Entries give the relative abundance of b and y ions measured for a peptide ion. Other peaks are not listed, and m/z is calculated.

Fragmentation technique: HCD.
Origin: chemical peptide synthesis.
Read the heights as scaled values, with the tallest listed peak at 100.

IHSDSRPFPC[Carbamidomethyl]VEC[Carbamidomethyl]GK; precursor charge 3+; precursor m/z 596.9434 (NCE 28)
147.1128, 2 y(1)
204.1343, 3 y(2)
251.1503, 34 b(2)
338.1823, 2 b(3)
348.6748, 1 b(6)(2+)
364.1649, 6 y(3)
425.1833, 2 y(7)(2+)
453.2092, 3 b(4)
470.7354, 1 b(8)(2+)
493.2075, 2 y(4)
519.2618, 1 b(9)(2+)
547.2439, 1 y(9)(2+)
592.2759, 2 y(5)
599.2771, 1 b(10)(2+)
625.2944, 1 y(10)(2+)
648.8113, 1 b(11)(2+)
668.8105, 28 y(11)(2+)
696.3423, 1 b(6)
713.3326, 2 b(12)(2+)
726.3239, 8 y(12)(2+)
752.3066, 1 y(6)
769.8400, 100 y(13)(2+)
793.3480, 1 b(13)(2+)
821.8587, 1 b(14)(2+)
838.3694, 6 y(14)(2+)
849.3593, 4 y(7)
940.4636, 1 b(8)
1093.4805, 2 y(9)

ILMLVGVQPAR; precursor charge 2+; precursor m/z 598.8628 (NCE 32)
175.1190, 6 y(1)
227.1754, 63 b(2)
343.2088, 14 y(3)
358.2159, 39 b(3)
363.7165, 3 y(7)(2+)
420.2585, 1 y(8)(2+)
471.2674, 11 y(4)
485.7787, 1 y(9)(2+)
570.3358, 11 y(5)
627.3573, 100 y(6)
726.4257, 69 y(7)
839.5098, 36 y(8)
970.5502, 48 y(9)
1083.6343, 5 y(10)

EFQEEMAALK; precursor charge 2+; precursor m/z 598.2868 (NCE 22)
147.1128, 35 y(1)
260.1969, 30 y(2)
277.1183, 21 b(2)
331.2340, 36 y(3)
331.6807, 1 y(6)(2+)
396.2020, 1 y(7)(2+)
402.2711, 43 y(4)
405.1768, 11 b(3)
460.2313, 66 y(8)(2+)
533.3116, 55 y(5)
533.7655, 15 y(9)(2+)
534.2195, 2 b(4)
662.3542, 65 y(6)
663.2620, 1 b(5)
791.3968, 100 y(7)
794.3026, 2 b(6)
865.3397, 2 b(7)
919.4553, 42 y(8)
936.3768, 3 b(8)
1049.4608, 2 b(9)
1066.5238, 1 y(9)

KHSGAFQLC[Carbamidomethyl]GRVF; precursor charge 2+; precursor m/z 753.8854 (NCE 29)
166.0863, 5 y(1)
266.1612, 25 b(2)
353.1932, 4 b(3)
478.2773, 4 y(4)
481.2518, 3 b(5)
549.2817, 3 y(9)(2+)
621.8116, 6 b(11)(2+)
628.3202, 3 b(6)
638.3079, 7 y(5)
671.3459, 12 b(12)(2+)
689.8379, 100 y(12)(2+)
751.3920, 8 y(6)
756.3787, 2 b(7)
869.4628, 2 b(8)
879.4506, 6 y(7)
1026.5189, 11 y(8)
1097.5560, 6 y(9)
1154.5775, 21 y(10)
1241.6095, 54 y(11)
1242.6161, 20 b(11)
1378.6685, 4 y(12)

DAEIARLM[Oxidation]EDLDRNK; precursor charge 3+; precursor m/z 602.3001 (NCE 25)
147.1128, 6 y(1)
187.0713, 58 b(2)
209.1321, 9 y(3)(2+)
261.1557, 1 y(2)
316.1139, 60 b(3)
323.1876, 14 y(5)(2+)
328.6718, 3 b(6)(2+)
380.7010, 6 y(6)(2+)
385.2138, 1 b(7)(2+)
417.2568, 7 y(3)
429.1980, 7 b(4)
445.2223, 2 y(7)(2+)
458.7315, 3 b(8)(2+)
500.2351, 2 b(5)
518.7401, 3 y(8)(2+)
523.2527, 2 b(9)(2+)
532.2838, 6 y(4)
575.2820, 11 y(9)(2+)
645.3679, 7 y(5)
653.3326, 14 y(10)(2+)
656.3362, 4 b(6)
688.8512, 93 y(11)(2+)
745.3932, 100 y(12)(2+)
760.3948, 7 y(6)
769.4203, 4 b(7)
772.8723, 2 b(13)(2+)
809.9145, 91 y(13)(2+)
829.8938, 5 b(14)(2+)
845.4330, 4 y(14)(2+)
889.4374, 5 y(7)
1160.5253, 3 b(10)

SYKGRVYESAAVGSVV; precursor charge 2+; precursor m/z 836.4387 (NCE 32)
118.0863, 2 y(1)
217.1547, 20 y(2)
251.1026, 11 b(2)
361.2082, 2 y(4)
460.2766, 5 y(5)
492.2509, 8 b(8)(2+)
535.7669, 11 b(9)(2+)
571.2855, 50 b(10)(2+)
592.3202, 5 b(5)
606.8040, 100 b(11)(2+)
647.3435, 5 y(13)(2+)
656.3383, 41 b(12)(2+)
684.8489, 18 b(13)(2+)
691.3886, 4 b(6)
728.3650, 15 b(14)(2+)
777.8992, 3 b(15)(2+)
818.4254, 2 y(9)
854.4519, 7 b(7)
983.4945, 15 b(8)
1070.5265, 6 b(9)
1141.5636, 22 b(10)
1212.6007, 58 b(11)
1293.6797, 5 y(13)
1311.6692, 21 b(12)
1368.6907, 10 b(13)
1455.7227, 8 b(14)

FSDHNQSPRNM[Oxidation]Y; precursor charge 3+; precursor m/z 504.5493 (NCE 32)
182.0812, 20 y(1)
235.1077, 15 b(2)
301.1219, 4 b(5)(2+)
329.1166, 3 y(2)
348.6603, 9 y(5)(2+)
365.1512, 9 b(6)(2+)
408.6672, 5 b(7)(2+)
443.1595, 3 y(3)
457.1936, 2 b(8)(2+)
487.1936, 10 b(4)
535.2441, 13 b(9)(2+)
581.7565, 22 y(9)(2+)
592.2656, 94 b(10)(2+)
599.2606, 14 y(4)
601.2365, 19 b(5)
639.2700, 11 y(10)(2+)
665.7833, 34 b(11)(2+)
682.7860, 45 y(11)(2+)
696.3134, 100 y(5)
729.2951, 16 b(6)
783.3454, 32 y(6)
816.3271, 6 b(7)
911.4040, 11 y(7)
1025.4469, 16 y(8)

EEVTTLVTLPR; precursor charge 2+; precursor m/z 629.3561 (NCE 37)
175.1190, 8 y(1)
259.0925, 70 b(2)
272.1717, 32 y(2)
358.1609, 9 b(3)
385.2558, 17 y(3)
459.2086, 2 b(4)
486.3035, 64 y(4)
560.2562, 1 b(5)
585.3719, 93 y(5)
698.4559, 62 y(6)
799.5036, 66 y(7)
900.5513, 100 y(8)
999.6197, 36 y(9)
1128.6624, 2 y(10)

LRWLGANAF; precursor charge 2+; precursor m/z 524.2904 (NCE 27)
166.0863, 97 y(1)
237.1234, 35 y(2)
270.1924, 9 b(2)
349.2108, 4 b(6)(2+)
351.1663, 4 y(3)
406.2323, 27 b(7)(2+)
441.7509, 43 b(8)(2+)
456.2718, 7 b(3)
479.2249, 2 y(5)
569.3558, 42 b(4)
626.3773, 19 b(5)
697.4144, 46 b(6)
778.3882, 2 y(7)
811.4573, 100 b(7)
882.4944, 86 b(8)